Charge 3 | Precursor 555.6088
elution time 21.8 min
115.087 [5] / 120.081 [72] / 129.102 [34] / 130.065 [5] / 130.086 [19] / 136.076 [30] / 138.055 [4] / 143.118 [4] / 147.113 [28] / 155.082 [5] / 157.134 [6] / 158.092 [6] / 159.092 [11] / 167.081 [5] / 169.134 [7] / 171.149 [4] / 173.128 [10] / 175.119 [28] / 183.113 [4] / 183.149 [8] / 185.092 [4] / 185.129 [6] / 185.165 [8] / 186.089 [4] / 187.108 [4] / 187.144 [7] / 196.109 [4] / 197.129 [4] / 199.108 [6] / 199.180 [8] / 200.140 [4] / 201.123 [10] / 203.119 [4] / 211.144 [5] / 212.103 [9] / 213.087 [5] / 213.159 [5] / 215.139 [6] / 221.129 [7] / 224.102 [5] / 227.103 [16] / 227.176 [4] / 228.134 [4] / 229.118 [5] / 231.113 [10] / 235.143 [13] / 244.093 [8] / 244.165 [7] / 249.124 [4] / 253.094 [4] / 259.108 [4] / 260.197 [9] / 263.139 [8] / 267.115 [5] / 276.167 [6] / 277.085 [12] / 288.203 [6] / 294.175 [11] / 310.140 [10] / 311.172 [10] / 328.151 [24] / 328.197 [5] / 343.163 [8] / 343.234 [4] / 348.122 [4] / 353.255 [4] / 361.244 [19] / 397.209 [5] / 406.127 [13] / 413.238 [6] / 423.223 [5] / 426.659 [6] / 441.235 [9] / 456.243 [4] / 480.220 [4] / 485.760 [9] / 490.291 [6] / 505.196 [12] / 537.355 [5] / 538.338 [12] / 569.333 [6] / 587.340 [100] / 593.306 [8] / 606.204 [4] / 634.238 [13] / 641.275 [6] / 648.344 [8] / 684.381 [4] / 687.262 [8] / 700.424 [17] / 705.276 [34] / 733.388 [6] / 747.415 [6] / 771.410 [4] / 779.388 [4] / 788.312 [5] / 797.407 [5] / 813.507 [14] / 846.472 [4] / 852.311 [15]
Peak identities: 147.113 y1, 260.197 y2, 361.244 y3, 490.291 y4, 587.340 y5, 294.175 y5++, 700.424 y6, 813.507 y7, 277.085 b2, 406.127 b3, 505.196 b4, 634.238 b5, 705.276 b6, 852.311 b7, 129.102 y1-H2O, 130.086 y1-NH3, 343.234 y3-H2O, 569.333 y5-H2O, 213.087 b2-CH4SO, 641.275 b6-CH4SO, 687.262 b6-H2O, 788.312 b7-CH4SO, 310.140 int. PET-H2O, 328.151 int. PET, 348.122 int. EAM(+15.99), 441.235 int. LPET
Peptide matches:
1. M(+15.99)EEVEAM(+15.99)LLPETLK (prob. 0.99)
Formula: C71H121N15O26S2
Calculated monoisotopic mass: 1663.8049 Da
Mass error: -0.2 ppm
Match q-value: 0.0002
Precursor neutral mass: 1663.805 Da
Order taken from the database: M1-E2
Probable second peptide in the scan: DHINLPGFSGQNPLR [z=3] - 175.119 y1, 253.094 b2, 288.203 y2, 480.220 b4, 593.306 b5, 684.381 y6, 771.410 y7

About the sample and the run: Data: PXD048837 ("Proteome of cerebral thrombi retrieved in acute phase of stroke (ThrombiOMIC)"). Taxon: Homo sapiens. Sample conditions: material: cerebral thrombus; clinical group: acute ischemic stroke with large vessel occlusion; treatment: mechanical thrombectomy; extract: gel portion 130-40 kDa, in-gel tryptic digest. The digestion used trypsin. The measurements used Q Exactive as the mass spectrometer and HCD for fragmentation.